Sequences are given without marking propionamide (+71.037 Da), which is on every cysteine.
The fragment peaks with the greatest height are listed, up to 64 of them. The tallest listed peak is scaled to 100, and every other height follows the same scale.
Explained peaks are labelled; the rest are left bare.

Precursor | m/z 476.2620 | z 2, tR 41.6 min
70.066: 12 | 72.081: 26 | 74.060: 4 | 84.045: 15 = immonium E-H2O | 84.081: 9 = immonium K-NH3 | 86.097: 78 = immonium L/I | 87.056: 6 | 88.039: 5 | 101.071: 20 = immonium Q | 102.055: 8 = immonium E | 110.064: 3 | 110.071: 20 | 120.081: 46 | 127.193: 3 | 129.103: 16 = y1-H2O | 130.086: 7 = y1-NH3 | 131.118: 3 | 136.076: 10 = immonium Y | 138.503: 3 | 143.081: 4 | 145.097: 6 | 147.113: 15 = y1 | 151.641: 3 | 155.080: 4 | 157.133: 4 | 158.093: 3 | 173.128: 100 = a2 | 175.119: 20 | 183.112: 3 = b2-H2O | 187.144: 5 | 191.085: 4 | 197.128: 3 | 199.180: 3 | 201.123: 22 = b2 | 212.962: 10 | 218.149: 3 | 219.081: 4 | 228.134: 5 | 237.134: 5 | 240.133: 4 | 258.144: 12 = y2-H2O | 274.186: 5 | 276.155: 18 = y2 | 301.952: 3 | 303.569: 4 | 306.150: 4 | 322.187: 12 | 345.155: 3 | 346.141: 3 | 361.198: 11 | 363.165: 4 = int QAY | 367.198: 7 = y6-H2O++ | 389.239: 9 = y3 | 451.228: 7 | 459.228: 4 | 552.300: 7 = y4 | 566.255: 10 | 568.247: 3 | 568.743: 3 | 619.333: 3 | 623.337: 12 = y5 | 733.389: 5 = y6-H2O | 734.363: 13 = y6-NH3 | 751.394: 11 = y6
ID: SLQAYLEK [99%]
Mods: none; Molecular formula: C43H70N10O14; Calculated monoisotopic mass: 950.5073 Da; Bonds covered: 6 of 7; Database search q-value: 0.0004; Protein: Enoyl-CoA delta isomerase 1, mitochondrial (DCI, Q2NL38); Residues: 290-297; Neutral mass: 950.509 Da

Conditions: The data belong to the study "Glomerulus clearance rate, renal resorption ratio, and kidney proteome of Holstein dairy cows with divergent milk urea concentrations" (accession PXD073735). In terms of species, the sample is from Bos taurus. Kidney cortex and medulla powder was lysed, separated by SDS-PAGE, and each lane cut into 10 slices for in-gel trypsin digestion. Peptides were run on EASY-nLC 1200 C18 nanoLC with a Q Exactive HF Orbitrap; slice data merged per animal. Sample conditions: strain: German Holstein; material: kidney cortex and medulla; medium: total mixed ration, 15% crude protein. Digest: trypsin. MS used: Q Exactive HF.